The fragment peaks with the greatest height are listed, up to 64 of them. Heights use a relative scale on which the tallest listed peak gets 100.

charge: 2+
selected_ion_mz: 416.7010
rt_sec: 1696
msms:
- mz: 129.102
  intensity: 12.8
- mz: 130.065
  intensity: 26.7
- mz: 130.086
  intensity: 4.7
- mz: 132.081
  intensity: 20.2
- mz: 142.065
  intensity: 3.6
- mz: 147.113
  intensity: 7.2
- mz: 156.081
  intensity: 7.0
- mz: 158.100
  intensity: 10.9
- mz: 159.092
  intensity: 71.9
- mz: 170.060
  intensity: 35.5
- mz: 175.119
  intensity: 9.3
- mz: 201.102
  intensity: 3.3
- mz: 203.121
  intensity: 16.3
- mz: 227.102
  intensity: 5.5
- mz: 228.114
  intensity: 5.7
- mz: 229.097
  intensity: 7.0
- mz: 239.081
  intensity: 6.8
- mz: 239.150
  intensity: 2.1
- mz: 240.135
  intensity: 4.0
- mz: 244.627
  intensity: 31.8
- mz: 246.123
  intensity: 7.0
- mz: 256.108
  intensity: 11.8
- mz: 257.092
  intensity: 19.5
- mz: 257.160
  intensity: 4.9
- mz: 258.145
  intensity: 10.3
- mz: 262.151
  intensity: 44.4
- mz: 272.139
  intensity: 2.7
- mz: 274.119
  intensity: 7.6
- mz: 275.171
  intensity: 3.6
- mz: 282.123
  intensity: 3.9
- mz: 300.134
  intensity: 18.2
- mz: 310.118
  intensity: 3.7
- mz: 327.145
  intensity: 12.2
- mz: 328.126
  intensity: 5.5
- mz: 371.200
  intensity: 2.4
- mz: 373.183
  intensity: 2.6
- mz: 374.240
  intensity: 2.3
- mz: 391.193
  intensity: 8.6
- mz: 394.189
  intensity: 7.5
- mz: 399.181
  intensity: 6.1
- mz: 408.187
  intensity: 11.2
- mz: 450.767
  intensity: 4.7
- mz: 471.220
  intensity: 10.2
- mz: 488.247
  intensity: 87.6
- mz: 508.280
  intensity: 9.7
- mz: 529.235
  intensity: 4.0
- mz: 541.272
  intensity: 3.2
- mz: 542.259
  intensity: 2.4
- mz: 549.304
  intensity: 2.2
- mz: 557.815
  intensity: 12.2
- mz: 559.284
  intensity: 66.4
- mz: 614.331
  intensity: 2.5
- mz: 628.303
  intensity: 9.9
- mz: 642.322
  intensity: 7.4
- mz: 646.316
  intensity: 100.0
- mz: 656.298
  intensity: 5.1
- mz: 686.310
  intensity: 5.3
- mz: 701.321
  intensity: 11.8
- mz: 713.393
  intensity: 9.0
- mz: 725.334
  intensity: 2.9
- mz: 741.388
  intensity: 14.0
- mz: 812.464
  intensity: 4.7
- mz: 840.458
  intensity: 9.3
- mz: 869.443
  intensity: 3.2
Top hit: WSAPESR
Assignment confidence: 99%
Other contenders: none found
Elemental formula: C36H53N11O12; Precursor error: -0.1 ppm; Explained intensity: 57%; Backbone bonds with an ion: 6 of 6; Protein match: Ataxin-1 (ATXN1, P54253); Location: 774-780; Observed mass: 831.387 Da; Order not shown by the fragments: none
What each peak is:
m/z 175.119: y1
m/z 262.151: y2
m/z 391.193: y3
m/z 488.247: y4
m/z 244.627: y4++
m/z 559.284: y5
m/z 646.316: y6
m/z 274.119: b2
m/z 373.183: y3-H2O
m/z 471.220: y4-NH3
m/z 541.272: y5-H2O
m/z 542.259: y5-NH3
m/z 628.303: y6-H2O
m/z 256.108: b2-H2O
m/z 327.145: b3-H2O
m/z 246.123: a2
m/z 408.187: parent-NH3++
m/z 227.102: internal-PE
m/z 159.092: imm W

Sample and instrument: Origin (species): Homo sapiens. The proteins had been digested by trypsin. The peptide ions were fragmented by HCD.